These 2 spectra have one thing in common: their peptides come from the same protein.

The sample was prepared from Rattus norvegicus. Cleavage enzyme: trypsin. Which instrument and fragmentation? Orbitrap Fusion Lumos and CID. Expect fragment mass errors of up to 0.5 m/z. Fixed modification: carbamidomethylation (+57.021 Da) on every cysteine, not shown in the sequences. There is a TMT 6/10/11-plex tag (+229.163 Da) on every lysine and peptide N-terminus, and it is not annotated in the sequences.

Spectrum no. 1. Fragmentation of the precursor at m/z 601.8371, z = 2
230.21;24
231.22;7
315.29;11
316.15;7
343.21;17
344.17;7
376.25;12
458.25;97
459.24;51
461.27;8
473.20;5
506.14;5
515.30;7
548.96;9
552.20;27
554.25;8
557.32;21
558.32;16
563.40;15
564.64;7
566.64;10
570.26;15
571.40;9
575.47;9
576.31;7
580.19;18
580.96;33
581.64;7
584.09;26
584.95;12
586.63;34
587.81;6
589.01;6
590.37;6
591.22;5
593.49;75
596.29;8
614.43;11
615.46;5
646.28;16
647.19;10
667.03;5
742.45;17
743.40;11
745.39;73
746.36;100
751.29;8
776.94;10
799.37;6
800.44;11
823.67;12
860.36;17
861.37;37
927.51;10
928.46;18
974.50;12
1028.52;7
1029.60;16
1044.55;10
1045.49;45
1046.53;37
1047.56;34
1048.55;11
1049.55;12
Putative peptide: IDVGQGQTR
Probability: 0.99
Annotation: 315.29 is a(1), 343.21 is b(1), 458.25 is b(2), 461.27 is y(4), 557.32 is b(3), 596.29 is b(4)-H2O, 614.43 is b(4), 615.46 is b(4) iso1, 646.28 is y(6), 742.45 is b(5), 745.39 is y(7), 799.37 is b(6), 860.36 is y(8), 927.51 is b(7), 1028.52 is b(8)

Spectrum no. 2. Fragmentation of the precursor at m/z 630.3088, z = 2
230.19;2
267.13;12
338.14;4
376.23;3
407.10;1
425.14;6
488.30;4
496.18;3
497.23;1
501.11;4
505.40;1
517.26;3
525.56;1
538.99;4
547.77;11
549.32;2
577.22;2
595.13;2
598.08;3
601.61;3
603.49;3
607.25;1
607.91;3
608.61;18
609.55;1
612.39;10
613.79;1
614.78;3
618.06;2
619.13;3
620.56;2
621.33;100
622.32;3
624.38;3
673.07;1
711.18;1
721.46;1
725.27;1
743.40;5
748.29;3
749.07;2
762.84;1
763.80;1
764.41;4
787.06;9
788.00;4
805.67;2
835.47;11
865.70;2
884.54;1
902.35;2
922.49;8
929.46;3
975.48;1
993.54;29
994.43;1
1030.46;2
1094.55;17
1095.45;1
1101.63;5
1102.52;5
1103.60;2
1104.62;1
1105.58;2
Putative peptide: AFTSQASATM(+15.99)
Probability: 0.99
Annotation: 267.13 is y(2), 338.14 is y(3), 425.14 is y(4), 496.18 is y(5), 621.33 is p-H2O 2+, 624.38 is y(6), 764.41 is b(5), 835.47 is b(6), 922.49 is b(7), 993.54 is b(8), 994.43 is b(8) iso1, 1094.55 is b(9), 1095.45 is b(9) iso1

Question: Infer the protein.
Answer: Fumarylacetoacetase (Fah, P25093).

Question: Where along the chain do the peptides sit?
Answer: AFTSQASATM (106-115), IDVGQGQTR (373-381).

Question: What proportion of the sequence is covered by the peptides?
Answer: Sequence coverage: 19/419 residues, 5%.